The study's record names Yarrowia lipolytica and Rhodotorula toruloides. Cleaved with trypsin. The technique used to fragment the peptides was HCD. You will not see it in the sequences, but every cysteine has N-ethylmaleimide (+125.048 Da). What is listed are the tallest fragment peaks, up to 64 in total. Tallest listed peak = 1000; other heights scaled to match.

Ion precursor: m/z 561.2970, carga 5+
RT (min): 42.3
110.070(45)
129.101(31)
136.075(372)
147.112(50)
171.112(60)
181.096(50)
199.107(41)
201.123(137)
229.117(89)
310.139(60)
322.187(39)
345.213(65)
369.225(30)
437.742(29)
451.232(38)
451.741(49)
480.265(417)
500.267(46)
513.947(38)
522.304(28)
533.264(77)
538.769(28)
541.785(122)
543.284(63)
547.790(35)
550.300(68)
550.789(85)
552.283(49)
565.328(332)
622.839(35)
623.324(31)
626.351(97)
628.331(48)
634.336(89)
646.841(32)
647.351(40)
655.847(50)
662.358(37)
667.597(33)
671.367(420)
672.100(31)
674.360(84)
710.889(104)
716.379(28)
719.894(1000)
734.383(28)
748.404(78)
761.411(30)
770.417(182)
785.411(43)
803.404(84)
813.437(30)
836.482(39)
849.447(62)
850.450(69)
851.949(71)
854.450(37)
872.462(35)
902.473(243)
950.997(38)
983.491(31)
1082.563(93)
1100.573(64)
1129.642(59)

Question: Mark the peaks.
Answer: 110.070: Imm-H, 129.101: y1-H2O, 136.075: Imm-Y, 147.112: y1, 171.112: internal PT-CO, 181.096: internal PT-H2O, 199.107: internal PT, 201.123: a2, 229.117: b2, 310.139: internal PPD, 322.187: internal ALH, 345.213: y3, 451.232: internal EALH, 451.741: b9 2+, 480.265: y13 3+, 500.267: b10 2+, 513.947: y14 3+, 522.304: a5, 541.785: b11-H2O 2+, 550.300: b5, 550.789: b11 2+, 565.328: y10 2+, 622.839: y11 2+, 626.351: y6, 634.336: y17 3+, 647.351: b6, 662.358: y12-H2O 2+, 671.367: y12 2+, 710.889: y13-H2O 2+, 716.379: b7-H2O, 719.894: y13 2+, 734.383: b7, 761.411: y14-H2O 2+, 770.417: y14 2+, 836.482: y8, 851.949: y15 2+, 902.473: b9, 950.997: y17 2+, 1082.563: b11-H2O, 1100.573: b11, 1129.642: y10

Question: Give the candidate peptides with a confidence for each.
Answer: VEALHPSPAPTYTPPDHRPLPPSPTK (99%)